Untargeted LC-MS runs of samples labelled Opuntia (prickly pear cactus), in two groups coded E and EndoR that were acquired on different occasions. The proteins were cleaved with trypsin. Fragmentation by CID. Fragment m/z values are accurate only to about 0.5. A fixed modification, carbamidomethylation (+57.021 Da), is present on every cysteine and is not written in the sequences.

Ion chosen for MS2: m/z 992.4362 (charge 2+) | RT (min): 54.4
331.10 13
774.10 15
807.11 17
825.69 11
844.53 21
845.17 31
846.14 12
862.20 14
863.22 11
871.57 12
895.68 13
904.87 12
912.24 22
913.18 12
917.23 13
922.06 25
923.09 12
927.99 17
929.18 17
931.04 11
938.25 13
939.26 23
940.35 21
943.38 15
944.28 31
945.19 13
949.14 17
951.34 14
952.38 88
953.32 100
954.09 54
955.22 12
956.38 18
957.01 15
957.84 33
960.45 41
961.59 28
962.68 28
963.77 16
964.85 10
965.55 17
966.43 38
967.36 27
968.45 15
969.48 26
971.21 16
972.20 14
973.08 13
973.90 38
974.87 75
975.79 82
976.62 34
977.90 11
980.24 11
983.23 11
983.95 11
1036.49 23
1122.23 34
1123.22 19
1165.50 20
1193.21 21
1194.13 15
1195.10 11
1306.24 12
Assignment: SEM[+15.9949]ENALASLDGM[+15.9949]ELEGR - very likely
Formula: C78H130N22O34S2
Monoisotopic mass: 1982.8561 Da
Precursor mass error: +0.9 ppm
Explained intensity: 18%
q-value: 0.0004
Observed mass: 1982.858 Da
Order taken from the database: S1-A6, G12-R18
Fragment annotation: b7-NH3 (774.10) | y7 (807.11) | b8-NH3 (845.17) | b8-NH3 M+1 (846.14) | b8 (862.20) | y8 (922.06) | y8 M+1 (923.09) | b9-H2O (931.04) | b9 (949.14) | precursor-H2O++ (983.23) | y10 (1122.23) | y10 M+1 (1123.22) | y11 (1193.21) | y11 M+1 (1194.13) | y12 (1306.24)